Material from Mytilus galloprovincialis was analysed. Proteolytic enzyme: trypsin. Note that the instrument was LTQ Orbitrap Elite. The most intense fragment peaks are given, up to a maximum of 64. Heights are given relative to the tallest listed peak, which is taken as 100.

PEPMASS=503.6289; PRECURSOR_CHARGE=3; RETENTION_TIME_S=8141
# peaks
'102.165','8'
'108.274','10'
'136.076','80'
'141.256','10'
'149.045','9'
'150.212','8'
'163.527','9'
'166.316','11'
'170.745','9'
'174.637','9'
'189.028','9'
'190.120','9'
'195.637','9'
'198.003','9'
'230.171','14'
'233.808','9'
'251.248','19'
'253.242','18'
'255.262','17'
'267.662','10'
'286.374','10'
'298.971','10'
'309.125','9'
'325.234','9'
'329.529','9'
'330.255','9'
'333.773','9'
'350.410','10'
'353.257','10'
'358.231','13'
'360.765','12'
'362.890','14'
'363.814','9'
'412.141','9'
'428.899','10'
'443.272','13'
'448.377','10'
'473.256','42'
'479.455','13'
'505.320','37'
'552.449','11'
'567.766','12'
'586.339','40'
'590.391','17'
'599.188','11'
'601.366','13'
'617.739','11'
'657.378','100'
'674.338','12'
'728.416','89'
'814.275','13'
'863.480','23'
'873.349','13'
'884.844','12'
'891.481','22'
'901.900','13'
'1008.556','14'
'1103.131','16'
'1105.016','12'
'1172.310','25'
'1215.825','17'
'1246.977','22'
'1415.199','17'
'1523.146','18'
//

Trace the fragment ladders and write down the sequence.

The precursor sits at m/z 503.6289 with charge 3+, so the neutral mass is 1507.865 Da.

b series, N-terminal end first, starting from the mass of a proton (1.007):
b1 358.231: +357.224 = Q with the terminal +229.16
b2 473.256: +115.025 = D
b3 586.339: +113.083 = L/I
b4 657.378: +71.039 = A
b5 728.416: +71.038 = A
b6 891.481: +163.065 = Y
Delta mass, final b ion to full peptide (MH+ minus water): 599.38 = a stretch that the mass alone does not identify

Partial sequence: (tmt)-QDLAAY[599.38 Da]. Mass does not tell L from I, so L stands for either.

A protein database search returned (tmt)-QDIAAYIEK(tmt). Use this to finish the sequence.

The gap of 599.38 is IEK(tmt), calculated 599.385.
The peptide's calculated mass is 1507.865 Da.

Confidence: confident
Matched peaks:
136.076  Y immonium
230.171  intact tag
358.231  b1
473.256  b2
505.320  y2
586.339  b3
657.378  b4
728.416  b5
863.480  a6
891.481  b6